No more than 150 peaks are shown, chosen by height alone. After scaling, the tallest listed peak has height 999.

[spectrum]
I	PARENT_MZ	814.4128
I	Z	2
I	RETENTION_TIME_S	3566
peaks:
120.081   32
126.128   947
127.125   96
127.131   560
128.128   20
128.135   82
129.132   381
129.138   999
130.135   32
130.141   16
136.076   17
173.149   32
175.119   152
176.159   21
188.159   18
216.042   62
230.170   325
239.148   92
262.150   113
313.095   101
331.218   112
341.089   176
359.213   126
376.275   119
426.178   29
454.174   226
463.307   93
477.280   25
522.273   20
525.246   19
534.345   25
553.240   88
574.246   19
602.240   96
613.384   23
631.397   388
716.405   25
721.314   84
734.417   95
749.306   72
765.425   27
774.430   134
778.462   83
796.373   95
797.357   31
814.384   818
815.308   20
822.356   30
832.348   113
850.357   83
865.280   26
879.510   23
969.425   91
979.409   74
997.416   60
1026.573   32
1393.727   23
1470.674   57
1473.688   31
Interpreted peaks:
376.275: y1 +K[TMT6plex]
463.307: y2 +S
534.345: y3 +A
631.397: y4 +P
778.462: y5 +F
879.510: y6 +T
1026.573: y7 +F
359.213: b1 +[TMT6plex]-E
602.240: b2 +Y[Phospho]
749.306: b3 +F
850.357: b4 +T
997.416: b5 +F
613.384: y4-H2O
832.348: b4-H2O
979.409: b5-H2O
331.218: a1
574.246: a2
721.314: a3
822.356: a4
969.425: a5
765.425: precursor-H3PO4^2+
120.081: imm. F
136.076: imm. Y
216.042: imm. Y(ph)
230.170: tag ion
126.128: reporter ion
127.125: reporter ion
127.131: reporter ion
128.128: reporter ion
128.135: reporter ion
129.132: reporter ion
129.138: reporter ion
130.135: reporter ion
130.141: reporter ion
What it could be:
- [TMT6plex]-EY[Phospho]FTFPASK[TMT6plex]	0.99
Elemental formula: C69[13C]8H113N12[15N]2O22P
Calculated mass: 1626.8101 Da
Explained intensity: 68%
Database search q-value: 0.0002
Source protein: Afadin (AFDN, P55196)
Location: 1229-1237
Species: Homo sapiens
Neutral mass: 1626.811 Da

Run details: Taxonomy: Homo sapiens. Conditions of this sample: material: epithelial cells; health: HER2-positive breast cancer; extract: phosphotyrosine immunoprecipitation and IMAC phosphopeptide enrichment. Digestion was done with trypsin. Instrument: Q Exactive (fragmentation by HCD).